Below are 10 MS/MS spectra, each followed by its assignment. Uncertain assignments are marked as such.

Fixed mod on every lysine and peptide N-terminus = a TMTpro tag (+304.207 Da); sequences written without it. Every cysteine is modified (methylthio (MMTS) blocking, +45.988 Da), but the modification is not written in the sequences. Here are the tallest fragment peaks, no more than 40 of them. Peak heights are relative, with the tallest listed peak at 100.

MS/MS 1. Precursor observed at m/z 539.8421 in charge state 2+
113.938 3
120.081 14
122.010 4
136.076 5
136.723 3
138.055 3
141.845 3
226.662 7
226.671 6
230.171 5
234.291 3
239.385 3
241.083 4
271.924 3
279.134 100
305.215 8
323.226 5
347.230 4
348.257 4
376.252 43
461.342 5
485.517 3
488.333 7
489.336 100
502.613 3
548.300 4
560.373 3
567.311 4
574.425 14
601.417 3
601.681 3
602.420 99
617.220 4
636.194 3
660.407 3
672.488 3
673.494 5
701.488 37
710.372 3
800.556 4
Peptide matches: {"ALIVVPY": 0.80}
Fragment assignments: 279.13 -> y2 +PY, 376.25 -> b1 +A, 489.34 -> b2 +L, 602.42 -> b3 +I, 701.49 -> b4 +V, 800.56 -> b5 +V, 348.26 -> a1, 461.34 -> a2, 574.43 -> a3, 673.49 -> a4, 136.08 -> immonium Y, 305.22 -> cleaved tag

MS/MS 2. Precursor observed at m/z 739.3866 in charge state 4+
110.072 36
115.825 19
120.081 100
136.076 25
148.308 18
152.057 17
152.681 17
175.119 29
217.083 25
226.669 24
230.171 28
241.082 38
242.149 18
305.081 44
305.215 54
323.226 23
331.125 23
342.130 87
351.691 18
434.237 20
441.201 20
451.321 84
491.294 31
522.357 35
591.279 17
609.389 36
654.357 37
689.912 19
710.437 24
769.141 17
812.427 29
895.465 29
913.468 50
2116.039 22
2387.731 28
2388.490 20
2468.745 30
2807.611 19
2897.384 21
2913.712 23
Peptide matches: {"WYTGTLQDGTVFDTNIQTSAK": 0.90}
Formula: C120[13C]14H206N28[15N]4O42
Fragment assignments: 451.32 -> y1 +K, 522.36 -> y2 +A, 609.39 -> y3 +S, 710.44 -> y4 +T, 491.29 -> b1 +W, 654.36 -> b2 +Y, 812.43 -> b4 +TG, 913.47 -> b5 +T, 895.47 -> b5-18, 331.13 -> DTN internal, 120.08 -> immonium F, 136.08 -> immonium Y, 305.22 -> cleaved tag

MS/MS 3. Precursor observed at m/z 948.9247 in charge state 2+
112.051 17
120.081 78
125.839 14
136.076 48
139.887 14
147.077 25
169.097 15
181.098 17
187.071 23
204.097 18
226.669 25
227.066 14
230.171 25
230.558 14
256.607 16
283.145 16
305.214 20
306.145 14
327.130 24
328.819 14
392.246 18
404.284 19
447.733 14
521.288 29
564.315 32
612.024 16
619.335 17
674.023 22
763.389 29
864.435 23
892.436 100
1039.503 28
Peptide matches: {"SENQEFYQDTFGQ": 0.99}
Formula: C77[13C]7H118N18[15N]2O30
Fragment assignments: 147.08 -> y1 +Q, 204.10 -> y2 +G, 392.25 -> b1 +S, 521.29 -> b2 +E, 763.39 -> b4 +NQ, 892.44 -> b5 +E, 1039.50 -> b6 +F, 187.07 -> y2-17, 864.44 -> a5, 306.15 -> TFG internal, 120.08 -> immonium F, 136.08 -> immonium Y, 305.21 -> cleaved tag

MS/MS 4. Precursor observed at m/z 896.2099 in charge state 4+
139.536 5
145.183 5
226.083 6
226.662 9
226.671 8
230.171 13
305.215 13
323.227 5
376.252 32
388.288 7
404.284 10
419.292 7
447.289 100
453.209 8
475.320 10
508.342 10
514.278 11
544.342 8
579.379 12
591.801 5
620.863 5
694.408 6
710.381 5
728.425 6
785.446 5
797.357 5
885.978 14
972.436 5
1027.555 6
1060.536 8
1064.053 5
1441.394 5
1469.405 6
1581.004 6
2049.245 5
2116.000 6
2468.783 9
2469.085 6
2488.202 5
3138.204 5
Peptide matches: {"AAPPSGNQNGAEGDQINASKNEEDAGK": 0.90}
Formula: C130[13C]21H244N38[15N]6O55
Fragment assignments: 508.34 -> y2 +GK, 579.38 -> y3 +A, 694.41 -> y4 +D, 885.98 -> y11(2+), 1064.05 -> y14(2+) +DQI, 376.25 -> b1 +A, 447.29 -> b2 +A, 544.34 -> b3 +P, 728.43 -> b5 +PS, 785.45 -> b6 +G, 1027.56 -> b8 +NQ, 419.29 -> a2, 453.21 -> PPSGN internal, 305.22 -> cleaved tag

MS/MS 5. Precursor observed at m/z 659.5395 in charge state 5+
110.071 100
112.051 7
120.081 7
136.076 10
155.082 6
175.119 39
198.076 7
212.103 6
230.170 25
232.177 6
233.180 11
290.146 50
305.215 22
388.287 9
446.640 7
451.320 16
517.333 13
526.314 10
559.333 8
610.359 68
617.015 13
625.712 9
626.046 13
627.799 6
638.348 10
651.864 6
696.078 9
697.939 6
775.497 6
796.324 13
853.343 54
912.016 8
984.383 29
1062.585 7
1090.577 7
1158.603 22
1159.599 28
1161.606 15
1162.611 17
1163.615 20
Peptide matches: {"KAPKPDGPGGGPGGSHMGGNYGDDR": 0.90}
Formula: C122[13C]21H224N36[15N]6O44S
Fragment assignments: 175.12 -> y1 +R, 290.15 -> y2 +D, 796.32 -> y7, 853.34 -> y8 +G, 984.38 -> y9 +M, 446.64 -> b4(3+), 775.50 -> b6(2+) +PD, 517.33 -> b6(3+), 625.71 -> b11(3+), 696.08 -> b14(3+) +PGG, 155.08 -> GP internal, 212.10 -> GPG internal, 110.07 -> immonium H, 136.08 -> immonium Y, 305.22 -> cleaved tag, 626.05 -> b11(3+) isotope

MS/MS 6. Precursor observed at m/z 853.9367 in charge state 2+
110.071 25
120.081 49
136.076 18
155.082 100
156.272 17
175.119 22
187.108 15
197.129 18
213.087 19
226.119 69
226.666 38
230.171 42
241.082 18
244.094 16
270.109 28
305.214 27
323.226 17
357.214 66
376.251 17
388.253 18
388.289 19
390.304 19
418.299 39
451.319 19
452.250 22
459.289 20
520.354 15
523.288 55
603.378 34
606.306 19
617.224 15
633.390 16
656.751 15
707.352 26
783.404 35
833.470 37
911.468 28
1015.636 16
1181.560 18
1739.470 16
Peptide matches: {"M(ox)APYQGPDAVPGAL": 0.70}
Fragment assignments: 357.21 -> y4, 452.25 -> b1 +M(ox), 523.29 -> b2 +A, 783.40 -> b4 +PY, 911.47 -> b5 +Q, 459.29 -> b2-64, 226.12 -> PGA internal, 270.11 -> GPD internal, 136.08 -> immonium Y, 305.21 -> cleaved tag

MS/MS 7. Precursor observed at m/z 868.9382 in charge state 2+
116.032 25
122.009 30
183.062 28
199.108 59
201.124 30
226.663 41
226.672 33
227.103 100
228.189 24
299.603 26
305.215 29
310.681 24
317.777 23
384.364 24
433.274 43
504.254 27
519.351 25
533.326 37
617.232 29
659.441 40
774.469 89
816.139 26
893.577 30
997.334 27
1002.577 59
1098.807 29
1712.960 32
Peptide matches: {"QLLDLDPEVECL": 0.65}
Fragment assignments: 433.27 -> b1 +Q, 659.44 -> b3 +LL, 774.47 -> b4 +D, 1002.58 -> b6 +LD, 305.22 -> cleaved tag

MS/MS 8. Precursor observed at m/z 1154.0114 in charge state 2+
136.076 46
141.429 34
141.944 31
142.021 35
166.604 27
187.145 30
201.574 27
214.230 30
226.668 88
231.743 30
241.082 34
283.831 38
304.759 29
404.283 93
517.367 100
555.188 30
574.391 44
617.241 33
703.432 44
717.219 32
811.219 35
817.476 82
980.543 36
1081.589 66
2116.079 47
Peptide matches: {"VLGENYTLEDEEDSQIC": 0.90}
Formula: C90[13C]7H152N20[15N]2O38S2
Fragment assignments: 404.28 -> b1 +V, 517.37 -> b2 +L, 574.39 -> b3 +G, 703.43 -> b4 +E, 817.48 -> b5 +N, 980.54 -> b6 +Y, 1081.59 -> b7 +T, 136.08 -> immonium Y

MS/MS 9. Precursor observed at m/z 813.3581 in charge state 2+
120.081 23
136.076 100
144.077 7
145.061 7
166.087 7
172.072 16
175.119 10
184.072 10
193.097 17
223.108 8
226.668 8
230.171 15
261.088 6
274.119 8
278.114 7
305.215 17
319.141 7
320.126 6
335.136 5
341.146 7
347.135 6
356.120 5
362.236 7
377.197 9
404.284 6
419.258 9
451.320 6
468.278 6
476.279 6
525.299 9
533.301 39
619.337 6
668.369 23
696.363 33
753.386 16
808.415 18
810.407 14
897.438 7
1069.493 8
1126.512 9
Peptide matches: {"GGGGYGGSGDGYNGF": 0.99}
Formula: C64[13C]7H97N17[15N]2O25
Fragment assignments: 166.09 -> y1 +F, 223.11 -> y2 +G, 362.24 -> b1 +G, 419.26 -> b2 +G, 476.28 -> b3 +G, 533.30 -> b4 +G, 696.36 -> b5 +Y, 753.39 -> b6 +G, 810.41 -> b7 +G, 897.44 -> b8 +S, 1069.49 -> b10 +GD, 1126.51 -> b11 +G, 319.14 -> y3-18, 320.13 -> y3-17, 668.37 -> a5, 144.08 -> NG-28 internal, 145.06 -> GS internal, 172.07 -> NG internal, 278.11 -> YN internal, 335.14 -> GYN internal, 120.08 -> immonium F, 136.08 -> immonium Y, 305.22 -> cleaved tag

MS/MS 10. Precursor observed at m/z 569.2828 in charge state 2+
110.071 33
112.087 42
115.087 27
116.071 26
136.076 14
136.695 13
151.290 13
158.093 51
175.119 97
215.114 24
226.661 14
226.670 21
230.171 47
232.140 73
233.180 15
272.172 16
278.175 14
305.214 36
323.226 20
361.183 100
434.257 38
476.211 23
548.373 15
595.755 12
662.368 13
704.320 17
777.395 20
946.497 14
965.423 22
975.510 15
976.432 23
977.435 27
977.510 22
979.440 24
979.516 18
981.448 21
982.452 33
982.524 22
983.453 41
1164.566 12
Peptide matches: {"EVEDEGR": 0.99}
Formula: C40[13C]7H77N11[15N]2O19
Fragment assignments: 175.12 -> y1 +R, 232.14 -> y2 +G, 361.18 -> y3 +E, 476.21 -> y4 +D, 704.32 -> y6 +VE, 434.26 -> b1 +E, 662.37 -> b3 +VE, 777.40 -> b4 +D, 158.09 -> y1-17, 215.11 -> y2-17, 112.09 -> immonium R-17, 305.21 -> cleaved tag

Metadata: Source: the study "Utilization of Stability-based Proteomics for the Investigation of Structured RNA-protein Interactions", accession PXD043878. The sample was taken from Homo sapiens. Sample conditions: strain: LNCaP; material: nuclear lysate. Protease: trypsin. Fragmentation by HCD; spectra measured on Orbitrap Exploris 480.